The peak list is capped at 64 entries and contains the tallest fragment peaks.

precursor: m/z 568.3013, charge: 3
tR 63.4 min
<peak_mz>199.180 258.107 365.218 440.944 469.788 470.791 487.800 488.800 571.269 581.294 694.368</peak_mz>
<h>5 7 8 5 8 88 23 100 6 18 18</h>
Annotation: 365.218 is y3, 571.269 is b5, 581.294 is y5, 694.368 is y6
Match: EALQEPDILITDFAK (0.90)
Mods: none
Molecular formula: C77H123N17O26
Theoretical neutral mass: 1701.8825 Da
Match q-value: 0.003
Observed mass: 1701.882 Da
Order not shown by the fragments: E1-E5, P6-L9, T11-D12, F13-K15

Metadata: organism=Xenopus laevis. Digested with trypsin. Data acquired on Q Exactive Plus.